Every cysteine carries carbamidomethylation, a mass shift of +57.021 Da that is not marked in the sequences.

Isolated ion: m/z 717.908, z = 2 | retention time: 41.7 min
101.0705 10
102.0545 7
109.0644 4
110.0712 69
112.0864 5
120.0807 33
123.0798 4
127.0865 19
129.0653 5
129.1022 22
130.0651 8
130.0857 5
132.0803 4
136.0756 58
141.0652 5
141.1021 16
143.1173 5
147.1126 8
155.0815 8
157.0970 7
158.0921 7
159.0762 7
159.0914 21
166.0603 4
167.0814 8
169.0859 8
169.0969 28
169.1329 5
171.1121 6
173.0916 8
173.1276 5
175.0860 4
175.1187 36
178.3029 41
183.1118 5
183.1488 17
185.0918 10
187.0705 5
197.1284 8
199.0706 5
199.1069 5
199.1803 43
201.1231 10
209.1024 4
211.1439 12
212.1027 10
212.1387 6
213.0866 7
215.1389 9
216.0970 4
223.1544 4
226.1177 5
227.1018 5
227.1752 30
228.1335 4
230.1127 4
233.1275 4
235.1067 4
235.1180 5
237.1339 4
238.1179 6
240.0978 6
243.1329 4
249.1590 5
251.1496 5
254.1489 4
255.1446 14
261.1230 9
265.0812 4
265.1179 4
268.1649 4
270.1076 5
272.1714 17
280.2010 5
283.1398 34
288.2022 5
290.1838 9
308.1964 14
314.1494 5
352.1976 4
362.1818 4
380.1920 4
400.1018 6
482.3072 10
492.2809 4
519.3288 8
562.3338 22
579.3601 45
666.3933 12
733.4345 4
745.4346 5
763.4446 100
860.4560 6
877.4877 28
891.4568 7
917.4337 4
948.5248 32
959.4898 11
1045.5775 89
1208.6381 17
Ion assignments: 763.4446 y7, 1045.5775 y10, 136.0756 imm Y, 579.3601 y5, 199.1803 a2, 175.1187 y1, 283.1398 int PAN, 948.5248 y9, 227.1752 b2, 877.4877 y8, 169.0969 int PA, 562.3338 y5-NH3, 272.1714 y2, 1208.6381 y11, 183.1488 int PI-CO, 141.1021 int PA-CO, 308.1964 int PPI, 255.1446 y2-NH3, 666.3933 y6, 211.1439 int PI, 212.1027 int NP, 185.0918 int PS, 482.3072 y4, 261.1230 int YP, 167.0814 int PS-H2O, 158.0921 y1-NH3, 157.0970 int PS-CO, 860.4560 y8-NH3, 745.4346 y7-H2O, 112.0864 imm R-NH3, 492.2809 int PSPPI, 380.1920 int PANP, 233.1275 int YP-CO
Suggested sequence: ILYPANPSPPIPR (high, 99%)
Mods: none | Formula: C68H107N17O17 | Bond coverage: 10 of 12 | Protein match: superoxide dismutase (O3P69_010509, A0AAW0TTE9) | Species: Scylla paramamosain | Peptide ends: one end was not made by the enzyme | Order taken from the database: P10-I11

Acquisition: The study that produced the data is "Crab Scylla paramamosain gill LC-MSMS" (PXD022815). This sample is of Scylla paramamosain origin. Proteins were cut into peptides with trypsin. How were the spectra acquired? On Orbitrap Fusion Lumos, using HCD.